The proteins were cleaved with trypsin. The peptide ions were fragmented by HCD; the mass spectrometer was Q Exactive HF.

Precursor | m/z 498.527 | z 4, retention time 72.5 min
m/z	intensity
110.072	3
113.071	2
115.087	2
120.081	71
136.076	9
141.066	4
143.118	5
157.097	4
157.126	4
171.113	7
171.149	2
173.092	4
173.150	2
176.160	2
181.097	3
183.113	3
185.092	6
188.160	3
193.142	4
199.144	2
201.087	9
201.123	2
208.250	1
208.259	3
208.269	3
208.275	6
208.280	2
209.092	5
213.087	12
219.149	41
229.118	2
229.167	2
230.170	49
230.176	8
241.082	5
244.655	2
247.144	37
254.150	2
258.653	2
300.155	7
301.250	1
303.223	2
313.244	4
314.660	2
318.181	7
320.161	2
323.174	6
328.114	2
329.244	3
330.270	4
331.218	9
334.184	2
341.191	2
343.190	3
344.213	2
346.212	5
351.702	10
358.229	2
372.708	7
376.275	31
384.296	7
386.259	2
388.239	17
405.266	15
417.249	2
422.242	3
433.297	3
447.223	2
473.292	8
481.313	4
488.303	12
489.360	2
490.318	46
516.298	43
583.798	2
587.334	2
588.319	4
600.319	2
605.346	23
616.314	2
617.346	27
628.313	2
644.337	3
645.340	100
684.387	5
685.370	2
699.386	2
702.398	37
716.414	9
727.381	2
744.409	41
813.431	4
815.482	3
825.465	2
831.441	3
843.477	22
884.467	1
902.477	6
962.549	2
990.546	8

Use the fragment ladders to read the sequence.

Converting the precursor at m/z 498.527 (4+) to neutral mass gives 1990.079 Da.

Take water plus a proton (19.018) as the start and read the y series from the C-terminus:
y1 376.275: +357.257 = K(+229.16)
y2 490.318: +114.043 = N
y3 605.346: +115.028 = D
y4 702.398: +97.052 = P
y5 831.441: +129.043 = E
y6 902.477: +71.036 = A
From the end of the y ladder to the whole peptide (MH+): 1088.61 = unidentified residues

Beginning at a proton (1.007), read the b ions from the N-terminus:
b1 331.218: +330.211 = T with the terminal +229.16
b2 388.239: +57.021 = G
b3 516.298: +128.059 = Q
b4 645.340: +129.042 = E
b5 744.409: +99.069 = V
b6 843.477: +99.068 = V
b7 990.546: +147.069 = F

Joining the ladders at b 990.546 and y 902.477: 99.07 = V

Answer: the peptide is [TMT6plex]-TGQEVVFVAEPDNK[TMT6plex], with calculated mass 1990.078 Da.

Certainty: secure
Matched peaks: 645.340 [b4+]; 120.081 [F immonium]; 230.170 [intact tag]; 490.318 [y2+]; 516.298 [b3+]; 744.409 [b5+]; 219.149 [int(VF-CO)]; 702.398 [y4+]; 247.144 [int(VF)]; 376.275 [y1+]; 617.346 [a4+]; 605.346 [y3+]; 843.477 [b6+]; 388.239 [b2+]; 213.087 [int(PD)]; 488.303 [a3+]; 351.702 [y4++]; 201.087 [int(AE)]; 716.414 [a5+]; 331.218 [b1+]; 473.292 [y2-NH3+]; 990.546 [b7+]; 300.155 [int(VAE)]; 171.113 [int(VA)]; 318.181 [int(FVA)]; 185.092 [int(PD-CO)]; 902.477 [y6+]; 143.118 [int(VA-CO)]; 684.387 [y4-H2O+]; 346.212 [int(VVF)]; 588.319 [y3-NH3+]; 813.431 [y5-H2O+]; 173.092 [int(AE-CO)]; 815.482 [a6+]; 343.190 [y4-NH3++]; 831.441 [y5+]; 962.549 [a7+]; 628.313 [b4-NH3+]; 199.144 [int(VV)]; 447.223 [int(FVAE)]; 587.334 [y3-H2O+]; 171.149 [int(VV-CO)]; 685.370 [y4-NH3+]; 229.118 [int(EV)]; 303.223 [a1+]; 201.123 [int(EV-CO)]; 825.465 [b6-H2O+]; 417.249 [int(VFVA)]; 727.381 [b5-NH3+]; 884.467 [y6-H2O+]